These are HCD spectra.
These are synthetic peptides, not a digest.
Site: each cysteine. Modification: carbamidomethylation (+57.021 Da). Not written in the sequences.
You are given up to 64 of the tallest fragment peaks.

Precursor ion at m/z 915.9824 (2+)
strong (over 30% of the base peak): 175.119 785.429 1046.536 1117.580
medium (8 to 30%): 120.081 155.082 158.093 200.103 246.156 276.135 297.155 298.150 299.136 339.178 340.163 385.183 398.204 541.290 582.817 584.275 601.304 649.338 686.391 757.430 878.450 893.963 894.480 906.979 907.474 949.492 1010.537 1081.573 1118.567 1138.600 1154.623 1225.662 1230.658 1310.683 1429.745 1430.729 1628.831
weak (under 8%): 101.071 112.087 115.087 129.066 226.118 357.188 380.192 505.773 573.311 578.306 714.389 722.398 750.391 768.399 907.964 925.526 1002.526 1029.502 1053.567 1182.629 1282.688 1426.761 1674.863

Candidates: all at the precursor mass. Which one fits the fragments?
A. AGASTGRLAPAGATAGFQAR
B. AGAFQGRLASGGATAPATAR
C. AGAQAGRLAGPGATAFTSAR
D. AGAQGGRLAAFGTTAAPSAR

A, i.e. AGASTGRLAPAGATAGFQAR.

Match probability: 99%
Peak labels:
a2 101.071
imm. R-17 112.087
imm. F 120.081
b2 129.066
y1-17 158.093
y1 175.119
b3 200.103
internal PAG 226.118
y2 246.156
internal FQ 276.135
internal APAG 297.155
y3-17 357.188
internal PAGAT 398.204
b12^2+ 505.773
b13^2+ 541.290
a7 573.311
y5 578.306
b14-18^2+ 582.817
b7-17 584.275
b7 601.304
y6 649.338
a8 686.391
b8 714.389
y15^2+ 722.398
y7 750.391
a9 757.430
b9-17 768.399
b9 785.429
y9 878.450
parent-18^2+ 906.979
parent-17^2+ 907.474
y10 949.492
b12 1010.537
y11-17 1029.502
y11 1046.536
b13 1081.573
y12 1117.580
a14 1154.623
b14 1182.629
y13 1230.658
a16 1282.688
b16 1310.683
y15-17 1426.761